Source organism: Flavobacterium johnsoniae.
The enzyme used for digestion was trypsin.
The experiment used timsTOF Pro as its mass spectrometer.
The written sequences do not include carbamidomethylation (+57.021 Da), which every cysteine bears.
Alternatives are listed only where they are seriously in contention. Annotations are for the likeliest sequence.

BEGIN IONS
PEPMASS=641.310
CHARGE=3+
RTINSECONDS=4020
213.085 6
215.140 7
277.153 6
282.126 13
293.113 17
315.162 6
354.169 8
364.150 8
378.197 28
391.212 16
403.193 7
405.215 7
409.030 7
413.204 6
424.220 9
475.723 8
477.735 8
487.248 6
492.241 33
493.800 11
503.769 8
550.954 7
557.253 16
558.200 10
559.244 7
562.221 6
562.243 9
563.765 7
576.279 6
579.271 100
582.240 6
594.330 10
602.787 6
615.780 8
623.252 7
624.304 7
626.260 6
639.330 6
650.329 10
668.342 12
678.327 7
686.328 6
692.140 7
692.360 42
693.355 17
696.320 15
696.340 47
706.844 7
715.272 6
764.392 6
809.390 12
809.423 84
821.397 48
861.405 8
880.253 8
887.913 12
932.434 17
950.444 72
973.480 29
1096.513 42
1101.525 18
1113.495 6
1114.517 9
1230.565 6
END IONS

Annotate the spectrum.
y4 = 378.197 | y5 = 492.241 | y6 = 579.271 | y7 = 692.360 | y8 = 821.397 | y9 = 950.444 | y9²⁺ = 475.723 | y10 = 1113.495 | y10²⁺ = 557.253 | b6 = 696.340 | b7 = 809.423 | b7²⁺ = 405.215 | b9 = 1101.525 | b10 = 1230.565 | b10²⁺ = 615.780 | y6-NH3 = 562.243 | y9-H2O = 932.434 | y14-H2O²⁺ = 809.390 | b6-H2O = 678.327 | b8-H2O²⁺ = 477.735 | b12-H2O²⁺ = 706.844 | a6 = 668.342 | int. IY = 277.153 | int. YE = 293.113 | int. TDF = 364.150 | int. FIY = 424.220

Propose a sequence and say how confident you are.
GKTDFFIYEELSNSGSK
Probability: 99%
Other contenders: n/a

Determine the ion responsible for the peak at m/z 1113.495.
The identity of the m/z 1113.495 peak is y10: the last 10 residues (YEELSNSGSK), charge 1+.

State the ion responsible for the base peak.
For m/z 579.271, the assignment is y6: the last 6 residues (SNSGSK), charge 1+.

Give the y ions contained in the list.
y4, y5, y6, y7, y8, y9 and y10.